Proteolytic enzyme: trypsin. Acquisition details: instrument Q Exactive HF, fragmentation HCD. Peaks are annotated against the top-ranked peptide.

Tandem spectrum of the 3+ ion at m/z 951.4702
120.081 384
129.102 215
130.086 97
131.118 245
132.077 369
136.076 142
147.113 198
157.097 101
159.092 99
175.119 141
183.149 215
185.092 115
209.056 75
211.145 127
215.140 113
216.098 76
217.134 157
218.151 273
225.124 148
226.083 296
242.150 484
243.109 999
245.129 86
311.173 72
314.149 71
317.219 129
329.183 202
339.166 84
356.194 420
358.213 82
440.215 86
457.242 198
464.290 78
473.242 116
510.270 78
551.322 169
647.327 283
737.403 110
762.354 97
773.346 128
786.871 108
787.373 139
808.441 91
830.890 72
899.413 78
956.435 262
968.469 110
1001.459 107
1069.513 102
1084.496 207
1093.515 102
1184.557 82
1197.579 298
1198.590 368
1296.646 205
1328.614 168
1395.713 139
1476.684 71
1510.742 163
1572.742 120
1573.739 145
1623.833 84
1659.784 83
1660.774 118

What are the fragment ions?
243.109 b2+, 242.150 QL internal, 356.194 b3+, 120.081 Imm-F, 1198.590 y21++, 1197.579 y10+, 226.083 b2-NH3+, 647.327 y5+, 956.435 y8+, 183.149 PI-CO internal, 1084.496 y9+, 1296.646 y11+, 457.242 b4+, 1510.742 y13+, 136.076 Imm-Y, 175.119 y1+, 1395.713 y12+, 211.145 PI internal, 473.242 PIFD internal, 215.140 LT internal, 1093.515 y19++, 762.354 y6+, 440.215 b4-NH3+, 1623.833 y14+, 339.166 b3-NH3+, 358.213 PIF internal, 899.413 y7+, 510.270 y4+

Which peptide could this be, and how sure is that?
NQLTPIFDANDIDVVLQGHDHTYAR
P(correct): 0.99

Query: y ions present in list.
y1, y4, y5, y6, y7, y8, y9, y10, y11, y12, y13, y14, y19 and y21.

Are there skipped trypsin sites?
None.

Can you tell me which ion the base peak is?
That peak, m/z 243.109, is b2+: the first 2 residues (NQ), charge 1+.